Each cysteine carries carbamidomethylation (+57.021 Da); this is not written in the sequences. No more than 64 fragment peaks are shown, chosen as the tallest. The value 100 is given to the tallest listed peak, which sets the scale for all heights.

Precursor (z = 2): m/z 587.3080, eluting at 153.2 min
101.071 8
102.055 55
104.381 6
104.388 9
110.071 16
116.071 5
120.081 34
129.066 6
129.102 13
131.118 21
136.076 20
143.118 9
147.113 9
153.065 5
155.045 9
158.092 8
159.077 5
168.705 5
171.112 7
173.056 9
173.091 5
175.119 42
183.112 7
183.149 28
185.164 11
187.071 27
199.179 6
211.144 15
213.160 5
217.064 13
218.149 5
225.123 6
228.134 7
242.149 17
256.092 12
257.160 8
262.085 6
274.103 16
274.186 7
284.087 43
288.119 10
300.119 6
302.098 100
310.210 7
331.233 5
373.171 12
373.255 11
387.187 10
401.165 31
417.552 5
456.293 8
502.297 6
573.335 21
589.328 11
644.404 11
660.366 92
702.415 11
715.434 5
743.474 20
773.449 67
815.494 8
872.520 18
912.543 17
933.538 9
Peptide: [Formyl]-SGEVISAEVVR
How sure: probable
PTMs: formylation on the N-terminus; Taxon: Bordetella bronchiseptica; Order not shown by the fragments: S1-G2
Marked peaks: 302.10 (b3), 660.37 (y6), 773.45 (y7), 102.06 (imm E), 284.09 (b3-H2O), 175.12 (y1), 401.17 (b4), 187.07 (int. GE), 573.34 (y5), 872.52 (y8), 274.10 (a3), 373.17 (a4), 185.16 (int. VI-CO), 373.26 (y3), 387.19 (int. SAEV), 288.12 (int. SAE), 173.06 (b2), 155.05 (b2-H2O), 158.09 (y1-NH3), 257.16 (y2-NH3), 274.19 (y2), 502.30 (y4), 159.08 (int. SA), 213.16 (int. VI)

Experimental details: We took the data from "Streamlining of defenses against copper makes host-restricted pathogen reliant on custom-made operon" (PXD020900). Taxon: Bordetella bronchiseptica. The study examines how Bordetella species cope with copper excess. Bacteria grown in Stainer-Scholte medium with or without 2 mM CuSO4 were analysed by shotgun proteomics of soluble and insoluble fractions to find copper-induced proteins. Proteolysis was carried out with trypsin. The instrument used was Q Exactive.